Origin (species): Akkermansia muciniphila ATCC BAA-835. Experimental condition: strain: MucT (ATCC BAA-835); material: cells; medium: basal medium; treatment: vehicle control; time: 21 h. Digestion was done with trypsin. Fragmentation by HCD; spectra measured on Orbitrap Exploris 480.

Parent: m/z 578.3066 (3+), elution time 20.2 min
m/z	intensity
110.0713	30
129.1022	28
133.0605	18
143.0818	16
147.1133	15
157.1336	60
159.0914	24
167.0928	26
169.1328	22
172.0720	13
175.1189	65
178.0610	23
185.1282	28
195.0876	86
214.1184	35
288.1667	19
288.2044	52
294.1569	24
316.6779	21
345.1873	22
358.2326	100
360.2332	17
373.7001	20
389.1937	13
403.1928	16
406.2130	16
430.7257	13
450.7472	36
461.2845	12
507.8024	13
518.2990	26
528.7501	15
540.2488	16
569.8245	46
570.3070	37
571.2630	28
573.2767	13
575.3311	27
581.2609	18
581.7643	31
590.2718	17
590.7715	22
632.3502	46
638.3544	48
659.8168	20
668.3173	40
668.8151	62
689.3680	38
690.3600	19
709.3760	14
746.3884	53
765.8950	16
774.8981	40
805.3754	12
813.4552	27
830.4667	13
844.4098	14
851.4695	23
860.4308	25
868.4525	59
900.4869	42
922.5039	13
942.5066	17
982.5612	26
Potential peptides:
  ALMKEHTANVSFSGLK (90%)
PTMs: none
Molecular formula: C76H125N21O23S
Calculated mass: 1731.8978 Da
Mass error: +0.1 ppm
Intensity explained: 18%
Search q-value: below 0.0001
Species: Akkermansia muciniphila
Explained peaks: y1+ (147.1133), y6+ (638.3544), y8+ (851.4695), y9+ (922.5039), y13++ (709.3760), y14++ (774.8981), b2+ (185.1282), b7++ (406.2130), y1-H2O+ (129.1022), y14-H2O++ (765.8950), a2+ (157.1336), Imm-H (110.0713)
Probably mixed in: GHVNYPHWSTVGLNGGGGGTGKR [z=4] - y1+ (175.1189), b2+ (195.0876), b3+ (294.1569), y4+ (461.2845), b5+ (571.2630), y6+ (575.3311), y7+ (632.3502), b6+ (668.3173), y8+ (689.3680), y9+ (746.3884), b7+ (805.3754), y10+ (860.4308)